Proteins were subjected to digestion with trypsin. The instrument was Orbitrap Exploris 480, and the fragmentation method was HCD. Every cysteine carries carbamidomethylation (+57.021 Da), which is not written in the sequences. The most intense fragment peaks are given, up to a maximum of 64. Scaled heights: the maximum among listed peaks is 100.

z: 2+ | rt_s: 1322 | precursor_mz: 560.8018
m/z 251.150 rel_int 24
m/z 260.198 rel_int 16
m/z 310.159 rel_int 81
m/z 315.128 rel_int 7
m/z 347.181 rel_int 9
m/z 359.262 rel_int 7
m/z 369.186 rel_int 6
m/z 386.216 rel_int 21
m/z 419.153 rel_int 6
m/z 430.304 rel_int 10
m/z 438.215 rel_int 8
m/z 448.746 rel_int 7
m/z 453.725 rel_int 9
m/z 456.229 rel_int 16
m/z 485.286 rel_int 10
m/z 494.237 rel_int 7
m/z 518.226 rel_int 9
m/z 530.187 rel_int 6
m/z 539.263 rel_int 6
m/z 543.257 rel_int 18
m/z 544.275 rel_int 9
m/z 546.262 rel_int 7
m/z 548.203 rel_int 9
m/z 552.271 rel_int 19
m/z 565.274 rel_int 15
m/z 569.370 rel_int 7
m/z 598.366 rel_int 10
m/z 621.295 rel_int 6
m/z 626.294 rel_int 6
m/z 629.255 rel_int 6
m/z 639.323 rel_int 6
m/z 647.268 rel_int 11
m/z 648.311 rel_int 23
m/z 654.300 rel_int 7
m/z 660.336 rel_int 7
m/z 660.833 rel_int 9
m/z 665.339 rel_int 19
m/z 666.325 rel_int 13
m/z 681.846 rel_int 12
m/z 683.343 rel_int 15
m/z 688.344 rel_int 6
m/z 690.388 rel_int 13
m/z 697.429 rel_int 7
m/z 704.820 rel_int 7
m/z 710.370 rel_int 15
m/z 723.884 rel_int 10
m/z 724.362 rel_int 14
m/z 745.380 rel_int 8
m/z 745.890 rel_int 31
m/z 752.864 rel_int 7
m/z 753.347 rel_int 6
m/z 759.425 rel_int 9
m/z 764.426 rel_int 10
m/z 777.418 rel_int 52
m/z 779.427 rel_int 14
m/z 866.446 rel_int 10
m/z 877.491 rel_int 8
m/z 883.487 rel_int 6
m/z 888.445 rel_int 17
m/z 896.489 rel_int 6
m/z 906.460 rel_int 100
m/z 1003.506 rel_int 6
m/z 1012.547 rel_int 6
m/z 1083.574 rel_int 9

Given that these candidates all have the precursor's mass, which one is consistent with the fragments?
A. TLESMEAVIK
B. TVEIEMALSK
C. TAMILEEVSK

Answer A: TLESMEAVIK. The counts of b and y ions that match are 7 for A, 0 for B and 0 for C.

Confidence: near certain
Fragment assignments: 260.198 y2+, 359.262 y3+, 430.304 y4+, 453.725 y8++, 690.388 y6+, 777.418 y7+, 888.445 y8-H2O+, 906.460 y8+